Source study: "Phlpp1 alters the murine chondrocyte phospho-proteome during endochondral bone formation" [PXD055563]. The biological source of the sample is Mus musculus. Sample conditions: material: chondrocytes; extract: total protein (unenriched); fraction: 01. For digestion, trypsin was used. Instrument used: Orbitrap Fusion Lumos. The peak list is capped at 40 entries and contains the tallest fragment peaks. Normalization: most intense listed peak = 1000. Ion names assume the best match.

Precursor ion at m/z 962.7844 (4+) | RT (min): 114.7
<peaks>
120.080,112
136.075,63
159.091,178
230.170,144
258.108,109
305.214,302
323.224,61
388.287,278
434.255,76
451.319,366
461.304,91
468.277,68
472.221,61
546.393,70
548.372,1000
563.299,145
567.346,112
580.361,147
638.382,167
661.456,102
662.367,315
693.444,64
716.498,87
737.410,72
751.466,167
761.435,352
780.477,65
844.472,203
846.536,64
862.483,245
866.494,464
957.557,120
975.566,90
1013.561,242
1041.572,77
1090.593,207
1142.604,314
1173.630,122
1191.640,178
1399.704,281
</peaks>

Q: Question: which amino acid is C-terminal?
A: Lysine (K)

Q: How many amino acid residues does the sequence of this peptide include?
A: It has 25 residues.

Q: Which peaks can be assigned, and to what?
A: 451.32 is y1 +K[TMTpro], 548.37 is y2 +P, 661.46 is y3 +L, 846.54 is y5 +GQ, 638.38 is y11³⁺, 434.26 is b1 +[TMTpro]-E, 563.30 is b2 +E, 662.37 is b3 +V, 761.44 is b4 +V, 862.48 is b5 +T, 975.57 is b6 +I, 1090.59 is b7 +D, 1191.64 is b8 +T, 844.47 is b5-H2O, 957.56 is b6-H2O, 1173.63 is b8-H2O, 472.22 is internal PTC[Carbamidomethyl]L, 546.39 is internal LK[TMTpro], 716.50 is internal GLLK[TMTpro], 136.08 is imm Y, 159.09 is imm W, 305.21 is intact tag

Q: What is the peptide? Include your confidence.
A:
- [TMTpro]-EEVVTIDTWM[Oxidation]QGLLK[TMTpro]PTC[Carbamidomethyl]LYGQLPK[TMTpro]: confident

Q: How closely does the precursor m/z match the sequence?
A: Calculation gives m/z 962.7844, hence an error of 0.0 ppm.